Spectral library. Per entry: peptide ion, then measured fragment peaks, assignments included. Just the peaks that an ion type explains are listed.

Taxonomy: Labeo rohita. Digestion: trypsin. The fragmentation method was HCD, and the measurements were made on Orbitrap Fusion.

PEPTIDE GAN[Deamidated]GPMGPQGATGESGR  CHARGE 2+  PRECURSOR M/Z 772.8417
101.07 [3.8] (a2)
127.09 [3.2] (int(GP-CO))
129.06 [4.1] (b2)
145.06 [4.7] (int(SG))
155.08 [3.7] (int(GP))
175.12 [3.8] (y1)
201.10 [3.9] (int(PM-CO))
226.12 [2.8] (int(PQ))
229.10 [6.2] (int(PM))
232.14 [6.0] (y2)
244.09 [3.2] (b3)
270.11 [4.2] (int(N[Deamidated]GP))
283.14 [3.1] (int(GPQ))
286.12 [7.3] (int(GPM))
301.11 [3.4] (b4)
319.17 [15.6] (y3)
398.17 [4.1] (b5)
401.15 [2.8] (int(N[Deamidated]GPM))
480.23 [9.8] (y10++)
505.23 [14.5] (y5)
508.74 [8.1] (y11++)
529.20 [8.0] (b6)
568.22 [3.8] (b7-H2O)
586.22 [9.1] (b7)
606.28 [22.0] (y6)
613.77 [3.8] (y13-H2O++)
614.28 [5.4] (y13-H2O++ iso1)
622.78 [54.4] (y13++)
651.29 [16.6] (y14++)
677.31 [11.3] (y7)
708.80 [8.9] (y15++)
734.34 [43.1] (y8)
744.33 [2.6] (y16++)
763.83 [3.8] (p-H2O++)
764.32 [3.8] (p-NH3++)
811.33 [2.9] (b9)
845.37 [6.8] (y9-NH3)
862.39 [7.0] (y9)
941.43 [3.3] (y10-H2O)
942.42 [3.8] (y10-NH3)
959.44 [83.1] (y10)
998.45 [3.1] (y11-H2O)
999.45 [3.6] (y11-H2O iso1)
1016.47 [100.0] (y11)
1147.50 [14.2] (y12)
1244.56 [14.6] (y13)
P(correct): 99%

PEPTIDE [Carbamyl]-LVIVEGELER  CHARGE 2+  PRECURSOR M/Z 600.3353
102.05 [1.3] (E immonium)
129.10 [47.2] (a1)
157.10 [57.9] (b1)
175.12 [17.3] (y1)
185.16 [23.2] (int(VI-CO))
187.07 [1.5] (int(EG))
201.12 [1.6] (int(VE-CO))
213.16 [18.5] (int(VI))
228.17 [7.2] (a2)
229.12 [3.0] (int(VE))
256.16 [96.3] (b2)
287.13 [1.7] (y2-NH3)
300.16 [2.0] (int(GEL))
304.16 [4.4] (y2)
342.20 [2.6] (int(IVE))
369.25 [39.6] (b3)
400.22 [1.6] (y3-NH3)
415.18 [1.5] (int(VEGE))
417.24 [7.3] (y3)
468.32 [5.9] (b4)
546.28 [5.2] (y4)
603.31 [53.8] (y5)
714.33 [6.4] (y6-H2O)
732.35 [76.4] (y6)
831.41 [100.0] (y7)
926.49 [2.2] (y8-H2O)
944.50 [75.3] (y8)
1043.56 [17.6] (y9)
P(correct): 90%

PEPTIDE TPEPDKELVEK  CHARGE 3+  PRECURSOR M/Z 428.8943
102.05 [12.3] (E immonium)
129.10 [71.9] (y1-H2O)
130.08 [42.1] (y1-NH3)
147.11 [51.9] (y1)
171.11 [21.5] (a2)
199.11 [100.0] (b2)
209.09 [9.3] (int(PE-H2O))
213.08 [9.6] (int(PD))
227.10 [56.4] (int(PE))
229.12 [5.9] (int(VE))
244.13 [11.3] (int(DK))
258.14 [29.5] (y2-H2O)
276.15 [25.4] (y2)
341.18 [18.0] (int(PDK))
375.22 [20.4] (y3)
395.21 [21.5] (y10+++)
425.20 [7.4] (b4)
470.22 [9.7] (int(EPDK))
479.26 [70.1] (y8++)
488.30 [22.0] (y4)
534.78 [26.1] (y9-H2O++)
540.23 [14.0] (b5)
583.31 [14.2] (y10-H2O++)
592.31 [9.5] (y10++)
617.35 [15.3] (y5)
682.37 [17.4] (int(PDKELV))
745.44 [12.0] (y6)
860.47 [15.2] (y7)
957.52 [42.7] (y8)
P(correct): 99%